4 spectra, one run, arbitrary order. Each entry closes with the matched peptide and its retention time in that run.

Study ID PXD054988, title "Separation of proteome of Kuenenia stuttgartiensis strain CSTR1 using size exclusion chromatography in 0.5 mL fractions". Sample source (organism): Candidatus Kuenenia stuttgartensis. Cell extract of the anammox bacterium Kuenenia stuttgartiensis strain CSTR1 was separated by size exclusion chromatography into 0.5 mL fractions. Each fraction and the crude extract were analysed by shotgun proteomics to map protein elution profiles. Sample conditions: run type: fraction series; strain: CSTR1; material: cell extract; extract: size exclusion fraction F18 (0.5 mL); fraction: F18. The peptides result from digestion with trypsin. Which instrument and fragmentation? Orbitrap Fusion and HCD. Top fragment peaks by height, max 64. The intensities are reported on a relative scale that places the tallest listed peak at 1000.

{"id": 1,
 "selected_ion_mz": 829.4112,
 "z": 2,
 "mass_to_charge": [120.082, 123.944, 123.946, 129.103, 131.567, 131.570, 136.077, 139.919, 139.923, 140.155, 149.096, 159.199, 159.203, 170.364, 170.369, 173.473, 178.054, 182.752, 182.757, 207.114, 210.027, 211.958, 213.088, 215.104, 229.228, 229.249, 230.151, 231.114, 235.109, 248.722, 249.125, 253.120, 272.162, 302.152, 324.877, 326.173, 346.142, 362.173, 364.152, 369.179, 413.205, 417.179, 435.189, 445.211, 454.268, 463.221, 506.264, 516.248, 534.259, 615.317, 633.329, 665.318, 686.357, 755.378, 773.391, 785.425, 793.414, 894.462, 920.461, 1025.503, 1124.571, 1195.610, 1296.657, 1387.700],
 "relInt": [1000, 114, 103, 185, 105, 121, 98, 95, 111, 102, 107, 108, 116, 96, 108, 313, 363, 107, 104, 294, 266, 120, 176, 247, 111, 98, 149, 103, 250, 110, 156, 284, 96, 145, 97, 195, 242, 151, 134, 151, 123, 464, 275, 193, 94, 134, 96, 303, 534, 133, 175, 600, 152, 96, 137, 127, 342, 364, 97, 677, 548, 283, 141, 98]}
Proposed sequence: VDFTAVMTKPDISFS
Assignment confidence: 0.99
Annotation: 120.082 [immonium F], 1025.503 [y9+], 665.318 [y6+], 1124.571 [y10+], 534.259 [b5+], 894.462 [y8+], 793.414 [y7+], 516.248 [b5-H2O+], 253.120 [y2+], 1195.610 [y11+], 435.189 [internal DFTA], 235.109 [y2-H2O+], 215.104 [b2+], 346.142 [internal DFT-H2O], 326.173 [internal PDI], 445.211 [b4-H2O+], 213.088 [internal PD], 633.329 [b6+], 249.125 [internal FT], 362.173 [b3+], 230.151 [internal TK], 1296.657 [y12+], 364.152 [internal DFT], 463.221 [b4+], 615.317 [b6-H2O+], 413.205 [internal PDIS], 231.114 [internal FT-H2O], 1387.700 [b13-H2O+], 272.162 [internal TAV], 506.264 [a5+], 454.268 [internal KPDI]
Retention time: 30.9 min

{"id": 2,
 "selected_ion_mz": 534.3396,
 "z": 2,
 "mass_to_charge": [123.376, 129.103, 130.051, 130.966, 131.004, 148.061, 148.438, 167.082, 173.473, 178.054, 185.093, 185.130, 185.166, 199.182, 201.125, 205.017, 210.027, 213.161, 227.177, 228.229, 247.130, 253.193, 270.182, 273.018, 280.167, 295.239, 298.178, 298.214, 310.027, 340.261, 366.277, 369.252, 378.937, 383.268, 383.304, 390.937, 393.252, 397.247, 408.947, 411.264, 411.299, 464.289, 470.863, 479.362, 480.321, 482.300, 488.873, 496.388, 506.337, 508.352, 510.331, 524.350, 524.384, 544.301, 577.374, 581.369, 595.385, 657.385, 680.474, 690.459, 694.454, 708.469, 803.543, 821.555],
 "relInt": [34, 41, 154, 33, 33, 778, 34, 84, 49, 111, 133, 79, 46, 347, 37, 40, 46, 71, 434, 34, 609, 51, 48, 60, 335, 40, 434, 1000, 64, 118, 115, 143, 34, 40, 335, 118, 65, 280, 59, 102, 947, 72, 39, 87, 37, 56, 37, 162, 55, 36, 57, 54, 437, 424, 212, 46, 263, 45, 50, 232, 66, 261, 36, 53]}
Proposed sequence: LLALIPSIVE
Assignment confidence: 0.99
Annotation: 298.214 [b3+], 411.299 [b4+], 148.061 [y1+], 247.130 [y2+], 524.384 [b5+], 227.177 [b2+], 298.178 [internal IPS], 544.301 [y5+], 199.182 [a2+], 383.304 [a4+], 280.167 [internal IPS-H2O], 397.247 [internal PSIV], 708.469 [b7+], 690.459 [b7-H2O+], 496.388 [a5+], 130.051 [y1-H2O+], 185.093 [internal PS], 411.264 [internal LIPS], 167.082 [internal PS-H2O], 185.130 [internal LA], 213.161 [internal IV], 821.555 [b8+], 680.474 [a7+], 185.166 [internal IV-CO], 657.385 [y6+], 201.125 [internal SI], 803.543 [b8-H2O+]
Retention time: 36.5 min

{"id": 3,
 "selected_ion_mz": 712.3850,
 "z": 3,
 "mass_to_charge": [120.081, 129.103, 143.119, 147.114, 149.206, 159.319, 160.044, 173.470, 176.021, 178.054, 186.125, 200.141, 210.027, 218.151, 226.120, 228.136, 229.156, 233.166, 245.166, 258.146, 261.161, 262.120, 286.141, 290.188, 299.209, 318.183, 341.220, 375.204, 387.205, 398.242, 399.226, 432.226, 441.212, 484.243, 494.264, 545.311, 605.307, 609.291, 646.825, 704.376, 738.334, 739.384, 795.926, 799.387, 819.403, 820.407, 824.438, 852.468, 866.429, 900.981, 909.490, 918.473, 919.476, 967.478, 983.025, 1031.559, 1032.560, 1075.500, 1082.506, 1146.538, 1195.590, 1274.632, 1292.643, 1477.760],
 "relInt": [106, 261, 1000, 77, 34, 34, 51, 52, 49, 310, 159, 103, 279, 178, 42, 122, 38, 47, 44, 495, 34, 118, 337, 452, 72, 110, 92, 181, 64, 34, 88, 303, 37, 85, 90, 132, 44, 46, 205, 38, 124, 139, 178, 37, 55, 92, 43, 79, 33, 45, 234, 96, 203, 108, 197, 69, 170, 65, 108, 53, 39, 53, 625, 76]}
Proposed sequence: [Carbamidomethyl]-IFNLLGKPIDTKEDFEAK
Assignment confidence: 0.85
Annotation: 143.119 [a1+], 1292.643 [y11+], 258.146 [internal KE], 290.188 [a2+], 432.226 [b3+], 129.103 [y1-H2O+], 909.490 [y16++], 646.825 [y11++], 983.025 [y17++], 375.204 [internal FNL], 795.926 [y14++], 218.151 [y2+], 186.125 [internal GK], 739.384 [y13++], 545.311 [b4+], 738.334 [y6+], 228.136 [internal NL], 262.120 [internal FN], 318.183 [b2+], 1082.506 [y9+], 967.478 [y8+], 120.081 [immonium F], 200.141 [y2-H2O+], 341.220 [internal NLL], 494.264 [y4+], 484.243 [y8++], 852.468 [y15++], 147.114 [y1+], 1477.760 [y13+], 299.209 [internal LGK], 1274.632 [y11-H2O+], 609.291 [y5+], 900.981 [y16-NH3++], 1195.590 [y10+], 398.242 [internal NLLG], 866.429 [y7+]
Retention time: 27.4 min

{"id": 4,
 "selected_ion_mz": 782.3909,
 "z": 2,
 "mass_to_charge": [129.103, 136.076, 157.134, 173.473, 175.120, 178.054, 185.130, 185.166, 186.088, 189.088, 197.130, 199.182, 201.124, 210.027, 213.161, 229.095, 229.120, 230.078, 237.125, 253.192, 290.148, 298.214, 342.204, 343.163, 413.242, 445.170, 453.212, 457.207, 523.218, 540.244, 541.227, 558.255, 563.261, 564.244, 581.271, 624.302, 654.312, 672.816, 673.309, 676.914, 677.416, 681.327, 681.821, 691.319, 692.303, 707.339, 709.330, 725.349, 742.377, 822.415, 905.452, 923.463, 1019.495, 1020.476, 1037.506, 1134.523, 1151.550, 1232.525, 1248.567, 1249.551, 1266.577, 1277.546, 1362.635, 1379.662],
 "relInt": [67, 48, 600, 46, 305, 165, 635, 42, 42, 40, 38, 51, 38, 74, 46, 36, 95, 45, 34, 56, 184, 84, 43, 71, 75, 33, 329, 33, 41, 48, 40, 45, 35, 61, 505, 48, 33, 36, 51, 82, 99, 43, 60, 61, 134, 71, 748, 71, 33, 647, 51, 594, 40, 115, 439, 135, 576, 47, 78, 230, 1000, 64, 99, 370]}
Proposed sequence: ALLDNNTLQQYDR
Assignment confidence: 0.99
Annotation: 1266.577 [y10+], 709.330 [y5+], 822.415 [y6+], 185.130 [b2+], 157.134 [a2+], 923.463 [y7+], 1151.550 [y9+], 581.271 [y4+], 1037.506 [y8+], 1379.662 [y11+], 453.212 [y3+], 175.120 [y1+], 1249.551 [y10-NH3+], 290.148 [y2+], 1134.523 [y9-NH3+], 692.303 [y5-NH3+], 1020.476 [y8-NH3+], 1362.635 [y11-NH3+], 229.120 [internal LD], 298.214 [b3+], 1248.567 [y10-H2O+], 413.242 [b4+], 343.163 [internal LDN], 725.349 [b7-NH3+], 691.319 [y5-H2O+], 564.244 [y4-NH3+], 681.821 [y11-NH3++], 905.452 [y7-H2O+], 136.076 [immonium Y], 624.302 [b6-NH3+], 230.078 [internal DN], 342.204 [internal LLD], 681.327 [y11-H2O++], 1019.495 [y8-H2O+], 201.124 [internal LD-CO], 229.095 [internal NN], 563.261 [y4-H2O+], 742.377 [b7+], 445.170 [internal DNNT], 457.207 [internal LDNN]
Retention time: 23.7 min